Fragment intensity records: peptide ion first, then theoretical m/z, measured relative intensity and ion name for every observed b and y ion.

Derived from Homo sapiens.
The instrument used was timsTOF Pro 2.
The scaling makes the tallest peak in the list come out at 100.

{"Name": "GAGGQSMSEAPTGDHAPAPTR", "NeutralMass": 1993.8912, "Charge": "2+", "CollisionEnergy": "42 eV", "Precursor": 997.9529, "mzs": [373.219, 541.309, 612.346, 749.405, 805.315, 1119.554, 1319.634, 1383.559, 1406.666], "intensities": [64, 33, 100, 43, 25, 12, 23, 9, 9], "annotation": ["y_3", "y_5", "y_6", "y_7", "b_9", "y_11", "y_13", "b_15", "y_14"]}

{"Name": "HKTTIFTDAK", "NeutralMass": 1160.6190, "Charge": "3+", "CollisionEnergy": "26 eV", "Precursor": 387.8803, "mzs": [218.150, 266.161, 367.209, 434.225, 508.264, 581.293, 581.341, 728.409], "intensities": [41, 23, 33, 29, 100, 47, 63, 58], "annotation": ["y_2", "b_2", "b_3", "y_4", "b_9++", "y_5", "b_5", "b_6"]}

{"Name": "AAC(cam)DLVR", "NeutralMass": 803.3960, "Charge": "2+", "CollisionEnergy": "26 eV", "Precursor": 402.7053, "mzs": [274.187, 387.271, 418.139, 502.298, 662.329, 733.366], "intensities": [43, 61, 33, 82, 100, 46], "annotation": ["y_2", "y_3", "b_4", "y_4", "y_5", "y_6"]}

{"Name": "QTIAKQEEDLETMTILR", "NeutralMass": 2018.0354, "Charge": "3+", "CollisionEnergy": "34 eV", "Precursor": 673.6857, "mzs": [400.219, 502.335, 633.375, 734.423, 803.411, 863.466, 976.550, 1091.577], "intensities": [90, 46, 100, 58, 23, 77, 23, 21], "annotation": ["b_7++", "y_4", "y_5", "y_6", "y_13++", "y_7", "y_8", "y_9"]}

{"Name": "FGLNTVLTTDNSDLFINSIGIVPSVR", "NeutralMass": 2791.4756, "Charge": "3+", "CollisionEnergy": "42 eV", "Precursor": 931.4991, "mzs": [318.181, 361.219, 420.769, 432.224, 458.272, 533.272, 557.341, 632.340, 670.425, 727.446, 745.424, 840.530, 846.472, 927.562, 1041.605, 1154.689, 1176.589, 1301.758, 1378.649, 1491.733], "intensities": [35, 32, 45, 65, 46, 6, 46, 35, 18, 100, 61, 9, 14, 59, 26, 27, 41, 6, 45, 6], "annotation": ["b_3", "y_3", "y_8++", "b_4", "y_4", "b_5", "y_5", "b_6", "y_6", "y_7", "b_7", "y_8", "b_8", "y_9", "y_10", "y_11", "b_11", "y_12", "b_13", "b_14"]}

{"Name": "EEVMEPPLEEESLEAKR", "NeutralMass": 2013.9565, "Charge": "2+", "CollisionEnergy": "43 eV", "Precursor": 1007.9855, "mzs": [358.161, 489.201, 618.244, 961.495, 1090.537, 1397.727, 1526.770], "intensities": [93, 74, 19, 44, 39, 100, 18], "annotation": ["b_3", "b_4", "b_5", "y_8", "y_9", "y_12", "y_13"]}

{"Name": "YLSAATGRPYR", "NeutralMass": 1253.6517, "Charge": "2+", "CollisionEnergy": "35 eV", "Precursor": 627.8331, "mzs": [277.155, 364.187, 435.224, 435.235, 820.431, 820.442], "intensities": [100, 55, 40, 60, 15, 15], "annotation": ["b_2", "b_3", "b_4", "y_3", "b_8", "y_7"]}

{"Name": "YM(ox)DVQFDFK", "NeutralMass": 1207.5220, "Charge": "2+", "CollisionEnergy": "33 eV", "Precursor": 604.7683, "mzs": [294.181, 311.106, 409.208, 426.133, 525.201, 556.277, 653.260, 684.335, 783.404, 898.430, 1045.466], "intensities": [94, 12, 58, 51, 41, 100, 63, 61, 55, 80, 25], "annotation": ["y_2", "b_2", "y_3", "b_3", "b_4", "y_4", "b_5", "y_5", "y_6", "y_7", "y_8"]}

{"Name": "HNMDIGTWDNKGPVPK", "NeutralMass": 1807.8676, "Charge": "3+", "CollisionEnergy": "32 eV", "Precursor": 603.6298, "mzs": [244.166, 383.150, 497.308, 498.177, 656.356, 668.282, 769.330, 1040.552, 1070.436], "intensities": [21, 100, 10, 9, 21, 21, 21, 9, 36], "annotation": ["y_2", "b_3", "y_5", "b_4", "y_12++", "b_6", "b_7", "y_9", "b_9"]}

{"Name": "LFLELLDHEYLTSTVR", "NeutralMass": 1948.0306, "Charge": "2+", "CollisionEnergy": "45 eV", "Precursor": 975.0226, "mzs": [261.160, 374.244, 503.286, 563.315, 616.370, 676.399, 839.462, 844.482, 968.505, 1105.564, 1220.591, 1333.675, 1386.730, 1446.759, 1688.885], "intensities": [10, 100, 51, 62, 84, 13, 10, 70, 10, 32, 58, 13, 24, 25, 31], "annotation": ["b_2", "b_3", "b_4", "y_5", "b_5", "y_6", "y_7", "b_7", "y_8", "y_9", "y_10", "y_11", "b_11", "y_12", "y_14"]}

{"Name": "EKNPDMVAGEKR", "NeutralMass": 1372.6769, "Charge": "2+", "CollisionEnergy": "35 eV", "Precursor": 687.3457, "mzs": [258.145, 303.214, 372.188, 469.241, 489.278, 560.315, 584.267, 659.383, 715.308, 790.424, 905.451, 1002.504, 1116.547], "intensities": [55, 78, 78, 62, 13, 47, 29, 100, 26, 82, 13, 82, 59], "annotation": ["b_2", "y_2", "b_3", "b_4", "y_4", "y_5", "b_5", "y_6", "b_6", "y_7", "y_8", "y_9", "y_10"]}